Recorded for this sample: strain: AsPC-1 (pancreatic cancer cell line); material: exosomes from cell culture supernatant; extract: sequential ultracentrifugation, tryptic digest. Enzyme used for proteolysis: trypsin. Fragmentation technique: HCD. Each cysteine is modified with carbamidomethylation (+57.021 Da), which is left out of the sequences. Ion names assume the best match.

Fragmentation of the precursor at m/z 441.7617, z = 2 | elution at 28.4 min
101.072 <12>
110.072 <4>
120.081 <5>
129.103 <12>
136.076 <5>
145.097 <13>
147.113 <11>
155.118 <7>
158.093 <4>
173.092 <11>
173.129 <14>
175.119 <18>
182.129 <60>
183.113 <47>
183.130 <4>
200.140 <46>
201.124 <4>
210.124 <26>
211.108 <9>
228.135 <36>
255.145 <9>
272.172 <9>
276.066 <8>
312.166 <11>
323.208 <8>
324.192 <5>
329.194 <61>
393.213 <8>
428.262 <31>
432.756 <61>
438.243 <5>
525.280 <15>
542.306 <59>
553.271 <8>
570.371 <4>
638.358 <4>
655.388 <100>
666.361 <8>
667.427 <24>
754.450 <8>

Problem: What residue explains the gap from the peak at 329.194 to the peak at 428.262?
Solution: Here the gap is 99.068, a match for valine (V) with its residue mass of 99.068.

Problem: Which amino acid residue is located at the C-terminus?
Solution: Arginine (R).

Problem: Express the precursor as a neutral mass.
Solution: By the relation M = (m/z − 1.00728) × 2, M is 881.509 Da.

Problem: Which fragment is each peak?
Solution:
175.12  y1
272.17  y2
329.19  y3
428.26  y4
542.31  y5
655.39  y6
228.14  b2
158.09  y1-NH3
255.15  y2-NH3
312.17  y3-NH3
525.28  y5-NH3
638.36  y6-NH3
210.12  b2-H2O
211.11  b2-NH3
323.21  b3-H2O
324.19  b3-NH3
101.07  a1
200.14  a2
432.76  p-H2O++

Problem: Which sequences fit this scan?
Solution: QVLNVGPR 0.99

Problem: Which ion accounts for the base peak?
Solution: Peak at m/z 655.388, assigned y6: the last 6 residues (LNVGPR), charge 1+.

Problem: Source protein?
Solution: Envelope protein (A0A0A0UCD5, Mus musculus), residues 227 to 234 (shared; other genes: 3).